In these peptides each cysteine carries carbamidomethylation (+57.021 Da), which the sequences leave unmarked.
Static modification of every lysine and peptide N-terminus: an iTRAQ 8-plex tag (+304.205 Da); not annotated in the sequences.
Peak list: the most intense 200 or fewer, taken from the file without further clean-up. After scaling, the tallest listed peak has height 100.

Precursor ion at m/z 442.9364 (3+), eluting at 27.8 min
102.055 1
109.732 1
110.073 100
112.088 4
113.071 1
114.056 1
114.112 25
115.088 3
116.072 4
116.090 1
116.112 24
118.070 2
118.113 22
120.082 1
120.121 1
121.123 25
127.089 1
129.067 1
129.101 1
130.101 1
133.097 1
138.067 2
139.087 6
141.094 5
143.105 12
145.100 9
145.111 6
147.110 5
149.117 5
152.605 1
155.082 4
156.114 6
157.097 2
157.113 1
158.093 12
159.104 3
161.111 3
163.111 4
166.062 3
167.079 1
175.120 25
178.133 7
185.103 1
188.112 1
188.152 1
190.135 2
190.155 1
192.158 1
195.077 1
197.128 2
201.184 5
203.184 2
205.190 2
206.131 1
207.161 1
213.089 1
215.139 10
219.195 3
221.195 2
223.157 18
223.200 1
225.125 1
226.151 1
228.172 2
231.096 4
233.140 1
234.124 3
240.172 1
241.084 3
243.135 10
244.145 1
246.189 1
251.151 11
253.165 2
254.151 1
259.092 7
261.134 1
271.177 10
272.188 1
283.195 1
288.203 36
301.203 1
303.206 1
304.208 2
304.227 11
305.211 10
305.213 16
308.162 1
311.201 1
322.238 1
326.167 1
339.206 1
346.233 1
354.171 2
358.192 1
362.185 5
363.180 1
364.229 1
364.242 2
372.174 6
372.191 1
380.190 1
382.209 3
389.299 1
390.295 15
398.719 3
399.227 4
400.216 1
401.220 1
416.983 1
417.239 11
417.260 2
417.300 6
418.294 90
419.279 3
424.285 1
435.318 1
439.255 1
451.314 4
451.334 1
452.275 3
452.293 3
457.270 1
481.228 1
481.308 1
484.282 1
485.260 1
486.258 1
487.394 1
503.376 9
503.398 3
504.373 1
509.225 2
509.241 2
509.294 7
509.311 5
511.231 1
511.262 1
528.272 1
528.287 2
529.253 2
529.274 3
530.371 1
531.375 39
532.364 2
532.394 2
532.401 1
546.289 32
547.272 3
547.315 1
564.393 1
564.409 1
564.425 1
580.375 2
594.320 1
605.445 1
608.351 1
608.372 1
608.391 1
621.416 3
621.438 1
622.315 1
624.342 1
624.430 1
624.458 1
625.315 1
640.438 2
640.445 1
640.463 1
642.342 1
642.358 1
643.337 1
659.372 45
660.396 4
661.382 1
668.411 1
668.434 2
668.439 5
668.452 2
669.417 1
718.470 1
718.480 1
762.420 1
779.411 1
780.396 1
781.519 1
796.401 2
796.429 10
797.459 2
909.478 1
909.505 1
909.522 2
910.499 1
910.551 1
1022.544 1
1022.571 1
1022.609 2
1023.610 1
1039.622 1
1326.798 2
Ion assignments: 102.055 is immonium E, 110.073 is immonium H, 112.088 is immonium R-NH3, 114.112 is reporter ion, 116.112 is reporter ion, 118.113 is reporter ion, 120.121 is reporter ion, 121.123 is reporter ion, 158.093 is y1-NH3, 175.120 is y1, 215.139 is int. IE-CO, 223.157 is int. LH-CO, 225.125 is int. IE-H2O, 231.096 is int. EE-CO, 241.084 is int. EE-H2O, 243.135 is int. IE, 251.151 is int. LH, 259.092 is int. EE, 271.177 is y2-NH3, 288.203 is y2, 305.213 is intact tag, 362.185 is int. HIE-H2O, 372.174 is int. IEE, 380.190 is int. HIE, 390.295 is a1, 398.719 is y6++, 400.216 is y3-NH3, 417.239 is y3, 418.294 is b1, 485.260 is int. IEEL, 528.272 is y4-H2O, 529.253 is y4-NH3, 531.375 is b2, 546.289 is y4, 640.438 is a3, 642.342 is y5-NH3, 659.372 is y5, 668.439 is b3, 779.411 is y6-NH3, 781.519 is b4, 796.429 is y6, 909.522 is y7, 910.551 is b5, 1039.622 is b6, 1326.798 is precursor
Top candidate: LLHIEELR
Match confidence: very high, 99%
Modifications: only the fixed ones
Error: -7.5 ppm
Organism: Felis catus
Order taken from the database: none

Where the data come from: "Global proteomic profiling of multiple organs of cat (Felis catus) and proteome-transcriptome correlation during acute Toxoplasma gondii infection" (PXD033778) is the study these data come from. Sample source (organism): Felis catus. Proteins were subjected to digestion with trypsin. Instrument: TripleTOF 5600.